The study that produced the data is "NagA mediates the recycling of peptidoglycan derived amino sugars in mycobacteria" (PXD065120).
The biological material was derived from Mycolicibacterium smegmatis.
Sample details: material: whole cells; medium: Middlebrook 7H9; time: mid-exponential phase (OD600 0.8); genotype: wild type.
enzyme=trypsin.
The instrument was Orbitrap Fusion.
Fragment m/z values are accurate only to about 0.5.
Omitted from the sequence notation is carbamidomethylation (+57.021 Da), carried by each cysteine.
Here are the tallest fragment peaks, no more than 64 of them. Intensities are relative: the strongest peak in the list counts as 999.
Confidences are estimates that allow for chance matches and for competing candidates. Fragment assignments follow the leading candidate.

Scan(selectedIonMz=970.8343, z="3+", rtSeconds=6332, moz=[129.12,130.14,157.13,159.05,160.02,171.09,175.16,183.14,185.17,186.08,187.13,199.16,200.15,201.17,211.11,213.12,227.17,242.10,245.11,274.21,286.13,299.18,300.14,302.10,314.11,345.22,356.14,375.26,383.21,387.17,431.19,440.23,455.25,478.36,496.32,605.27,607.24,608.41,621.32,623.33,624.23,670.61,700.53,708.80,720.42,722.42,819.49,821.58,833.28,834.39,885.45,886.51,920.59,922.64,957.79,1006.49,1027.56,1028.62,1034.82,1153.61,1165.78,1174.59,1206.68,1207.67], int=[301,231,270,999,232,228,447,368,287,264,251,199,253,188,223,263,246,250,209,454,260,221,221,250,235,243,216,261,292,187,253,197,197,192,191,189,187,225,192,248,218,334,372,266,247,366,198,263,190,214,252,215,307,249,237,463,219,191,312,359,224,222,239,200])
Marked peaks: Imm-W 159.05, y1 175.16, y21^2 1153.61, y8 920.59, b2 185.17, a2 or y1-H2O 157.13, y13^2 708.80, y6 720.42, y4 478.36, b5 605.27, y5 607.24
Top candidate: ALWFSEADKYNGLPLGDLSILETTTR
Probability correct: 90%
Theoretical neutral mass: 2909.4811 Da
Mass error: -0.0 ppm
Backbone bonds with an ion: 8 of 25
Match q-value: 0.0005
Precursor neutral mass: 2909.481 Da
Residues the ladder does not order: A1-L2, W3-S5, E6-L13, P14-L18, S19-I20